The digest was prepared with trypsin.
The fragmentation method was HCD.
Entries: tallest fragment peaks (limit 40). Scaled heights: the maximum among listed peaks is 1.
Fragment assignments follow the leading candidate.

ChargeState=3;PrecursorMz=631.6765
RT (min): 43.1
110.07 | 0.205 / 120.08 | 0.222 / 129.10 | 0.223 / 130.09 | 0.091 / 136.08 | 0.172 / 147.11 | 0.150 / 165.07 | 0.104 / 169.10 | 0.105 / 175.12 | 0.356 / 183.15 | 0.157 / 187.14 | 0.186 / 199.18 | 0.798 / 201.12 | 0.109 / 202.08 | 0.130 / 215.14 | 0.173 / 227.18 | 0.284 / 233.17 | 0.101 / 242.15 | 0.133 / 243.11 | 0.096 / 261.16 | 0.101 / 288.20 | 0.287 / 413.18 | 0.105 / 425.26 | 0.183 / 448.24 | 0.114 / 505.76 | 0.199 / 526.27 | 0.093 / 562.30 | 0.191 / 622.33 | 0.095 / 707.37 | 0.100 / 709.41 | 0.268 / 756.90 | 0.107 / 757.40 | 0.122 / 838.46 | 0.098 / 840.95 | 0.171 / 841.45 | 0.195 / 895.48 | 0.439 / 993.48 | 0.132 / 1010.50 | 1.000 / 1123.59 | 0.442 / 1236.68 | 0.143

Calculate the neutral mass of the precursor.
1892.008 Da, found by subtracting 1.00728 from the m/z and multiplying the difference by 3.

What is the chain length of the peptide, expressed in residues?
17 residues.

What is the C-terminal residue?
R = arginine.

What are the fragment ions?
1010.50 y9
199.18 a2
1123.59 y10
895.48 y8
175.12 y1
288.20 y2
227.18 b2
709.41 y6
110.07 Imm-H
505.76 y9^2+
562.30 y10^2+
187.14 int. TL-CO
425.26 y3
215.14 int. TL
1236.68 y11
993.48 y9-NH3
202.08 int. SN
448.24 y8^2+
201.12 int. LS
261.16 y4-NH3^2+
838.46 y7
243.11 int. NQ

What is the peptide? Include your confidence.
LLSNQTLLN(deam)GEGNLHIR
ID confidence: very high, 99%

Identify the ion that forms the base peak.
Peak at m/z 1010.50, assigned y9: the last 9 residues (NGEGNLHIR), charge 1+.

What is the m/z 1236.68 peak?
Ion y11 is the peak at m/z 1236.68: the last 11 residues (LLNGEGNLHIR), charge 1+.

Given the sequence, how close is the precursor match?
The expected m/z is 631.6778, making the error -2.1 ppm.

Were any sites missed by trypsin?
Zero missed sites.